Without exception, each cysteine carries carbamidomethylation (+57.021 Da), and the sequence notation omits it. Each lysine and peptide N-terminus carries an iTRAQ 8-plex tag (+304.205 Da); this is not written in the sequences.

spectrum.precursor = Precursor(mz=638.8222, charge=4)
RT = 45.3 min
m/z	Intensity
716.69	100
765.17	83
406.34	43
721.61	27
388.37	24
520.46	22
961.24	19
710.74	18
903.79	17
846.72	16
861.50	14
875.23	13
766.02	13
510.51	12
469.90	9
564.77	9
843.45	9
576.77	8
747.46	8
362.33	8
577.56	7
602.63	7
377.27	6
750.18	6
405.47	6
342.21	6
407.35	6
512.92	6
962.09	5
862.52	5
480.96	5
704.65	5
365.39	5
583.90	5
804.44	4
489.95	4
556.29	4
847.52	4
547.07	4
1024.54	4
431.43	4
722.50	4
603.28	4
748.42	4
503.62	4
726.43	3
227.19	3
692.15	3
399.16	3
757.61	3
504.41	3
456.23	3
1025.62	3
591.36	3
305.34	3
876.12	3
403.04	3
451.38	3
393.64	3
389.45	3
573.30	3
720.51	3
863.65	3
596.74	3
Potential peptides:
1) TPEDGGYSCEITEKTTR	0.99
Error: -3.5 ppm
Matched intensity: 69%
Cleavages seen: 11 of 16
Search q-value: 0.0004
Source protein: Microtubule-associated protein 1B (Map1b, P15205)
Peak labels:
377.27: y3
406.34: b1
407.35: b1 iso1
469.90: y5++
510.51: y10+++
520.46: y6++
564.77: y11+++
576.77: y7++
710.74: y16-H2O+++ or y16-NH3+++
716.69: y16+++
721.61: y9++
747.46: b4
765.17: y10++
804.44: b5
843.45: b6-H2O
846.72: y11++
861.50: b6
862.52: b6 iso1
875.23: y12++
903.79: y13++
961.24: y14++
1024.54: b7

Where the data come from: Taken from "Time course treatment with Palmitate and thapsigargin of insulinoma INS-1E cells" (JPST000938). The sample originates from Rattus rattus. The sample: material: INS-1E insulinoma cells; strain: INS-1E. Proteins were subjected to digestion with trypsin. The instrument was LTQ Orbitrap Velos, and the fragmentation method was CID. Fragments were measured at unit resolution, so match them within 0.5 m/z.